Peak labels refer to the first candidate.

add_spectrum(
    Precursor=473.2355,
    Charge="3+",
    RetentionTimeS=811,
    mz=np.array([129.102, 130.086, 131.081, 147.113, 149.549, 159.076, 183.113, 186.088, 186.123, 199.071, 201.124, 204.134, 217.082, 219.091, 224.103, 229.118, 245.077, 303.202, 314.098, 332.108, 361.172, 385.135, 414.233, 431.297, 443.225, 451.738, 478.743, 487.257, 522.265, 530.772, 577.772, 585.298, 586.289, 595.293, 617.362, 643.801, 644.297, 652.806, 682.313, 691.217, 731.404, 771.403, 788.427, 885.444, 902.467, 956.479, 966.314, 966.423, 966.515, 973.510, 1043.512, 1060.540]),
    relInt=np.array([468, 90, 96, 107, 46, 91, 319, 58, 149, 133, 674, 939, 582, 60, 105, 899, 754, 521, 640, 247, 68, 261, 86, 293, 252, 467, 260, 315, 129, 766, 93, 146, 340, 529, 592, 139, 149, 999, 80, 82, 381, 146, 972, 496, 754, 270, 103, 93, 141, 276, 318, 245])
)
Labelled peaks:
652.806,y13^2
788.427,y8
204.134,y2
229.118,b2
530.772,y11^2
245.077,int DE
902.467,y9
201.124,a2
314.098,int DES-H2O
617.362,y6
217.082,int ES
595.293,y12^2
303.202,y3
885.444,y9-NH3
129.102,y1-H2O
451.738,y9^2
731.404,y7
586.289,y12-H2O^2
1043.512,y11-NH3
487.257,y10^2
431.297,y4
973.510,y10
956.479,y10-NH3
478.743,y10-NH3^2
443.225,y9-NH3^2
332.108,int DES
1060.540,y11
644.297,y13-NH3^2
186.123,y2-H2O
771.403,y8-NH3
643.801,y13-H2O^2
199.071,int ES-H2O
522.265,y11-NH3^2
147.113,y1
131.081,int SA-CO
159.076,int SA
130.086,y1-NH3
414.233,int GEKV
186.088,int AN
Sequences that fit:
1. IDESANGNGEKVGK [99%]
Modifications: none
Intensity explained: 91%
Backbone bonds with an ion: 12 of 13
Species: Spironucleus salmonicida
Residues the ladder does not order: G9-E10

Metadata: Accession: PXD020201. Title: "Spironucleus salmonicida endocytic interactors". Biological source: Spironucleus salmonicida. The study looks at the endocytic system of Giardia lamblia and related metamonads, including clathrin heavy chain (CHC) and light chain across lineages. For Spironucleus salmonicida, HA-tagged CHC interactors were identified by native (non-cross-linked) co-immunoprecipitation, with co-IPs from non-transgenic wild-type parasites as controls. The sample: extract: native anti-HA co-immunoprecipitation eluate. Peptides were produced with trypsin as the protease. Run on Orbitrap Fusion Lumos.